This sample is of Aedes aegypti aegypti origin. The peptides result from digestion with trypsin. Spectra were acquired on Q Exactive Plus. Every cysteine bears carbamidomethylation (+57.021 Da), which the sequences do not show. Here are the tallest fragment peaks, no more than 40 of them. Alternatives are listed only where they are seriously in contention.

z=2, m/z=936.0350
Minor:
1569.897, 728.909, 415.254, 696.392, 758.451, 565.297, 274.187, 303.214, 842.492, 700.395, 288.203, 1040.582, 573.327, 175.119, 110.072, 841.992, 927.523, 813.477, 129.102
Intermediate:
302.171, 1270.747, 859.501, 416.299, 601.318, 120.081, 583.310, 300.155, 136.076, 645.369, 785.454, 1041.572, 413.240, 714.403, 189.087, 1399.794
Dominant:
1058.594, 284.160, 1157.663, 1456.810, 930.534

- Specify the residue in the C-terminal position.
  Lysine (K).

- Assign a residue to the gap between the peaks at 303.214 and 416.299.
  The gap is 113.085, which matches leucine or isoleucine (L/I), residue mass 113.084.

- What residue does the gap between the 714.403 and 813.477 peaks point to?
  The residue matching the gap of 99.074 is valine (V), residue mass 99.068.

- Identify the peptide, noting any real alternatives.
  STLLGELVQATINDLRK (confident)

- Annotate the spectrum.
  303.21 y2, 416.30 y3, 645.37 y5, 758.45 y6, 859.50 y7, 930.53 y8, 1058.59 y9, 1157.66 y10, 1270.75 y11, 1399.79 y12, 700.40 y12^2+, 1456.81 y13, 728.91 y13^2+, 1569.90 y14, 785.45 y14^2+, 841.99 y15^2+, 189.09 b2, 302.17 b3, 415.25 b4, 601.32 b6, 714.40 b7, 813.48 b8, 129.10 y1-H2O, 1040.58 y9-H2O, 1041.57 y9-NH3, 284.16 b3-H2O, 583.31 b6-H2O, 696.39 b7-H2O, 573.33 a6, 927.52 p-NH3^2+, 300.16 internal-LGE, 413.24 internal-LLGE, 842.49 y15^2+ 13C